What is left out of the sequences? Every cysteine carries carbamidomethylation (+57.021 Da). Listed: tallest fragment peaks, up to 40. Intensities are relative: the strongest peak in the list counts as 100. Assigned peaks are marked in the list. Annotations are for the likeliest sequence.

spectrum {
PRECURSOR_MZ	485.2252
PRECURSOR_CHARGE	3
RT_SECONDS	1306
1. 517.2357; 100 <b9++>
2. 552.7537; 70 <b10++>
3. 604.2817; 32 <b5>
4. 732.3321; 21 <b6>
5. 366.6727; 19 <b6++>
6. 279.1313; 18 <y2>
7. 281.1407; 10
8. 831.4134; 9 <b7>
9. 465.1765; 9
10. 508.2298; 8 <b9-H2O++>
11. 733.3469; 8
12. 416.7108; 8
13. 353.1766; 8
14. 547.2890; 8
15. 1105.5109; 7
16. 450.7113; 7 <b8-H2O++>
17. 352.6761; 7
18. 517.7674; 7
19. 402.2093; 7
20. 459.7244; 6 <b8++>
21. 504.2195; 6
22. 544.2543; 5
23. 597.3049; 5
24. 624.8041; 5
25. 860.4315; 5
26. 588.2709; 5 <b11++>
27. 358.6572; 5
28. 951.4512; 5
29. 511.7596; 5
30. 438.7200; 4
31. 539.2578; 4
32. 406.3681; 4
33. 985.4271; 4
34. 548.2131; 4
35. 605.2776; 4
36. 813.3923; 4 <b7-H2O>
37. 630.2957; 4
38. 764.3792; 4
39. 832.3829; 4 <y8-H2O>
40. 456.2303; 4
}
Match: HSHEIQVSDAAPY (high)
Molecular formula: C63H92N18O22
Mass error: -6.6 ppm
Bond coverage: 7 of 12
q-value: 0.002
Protein: Minor tail protein (25, Q9B096)
Protein's organism: Mycobacterium phage

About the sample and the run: Sample organism: Mycobacterium phage Bxb1. Pelleted phage particles lysed in 5% SDS/TEAB, S-trap trypsin digestion, desalting; nanoElute 2 with Aurora C18 column, 60 min gradient, timsTOF Pro 2 DDA-PASEF. Proteins were proteolysed with trypsin. Run on timsTOF Pro 2.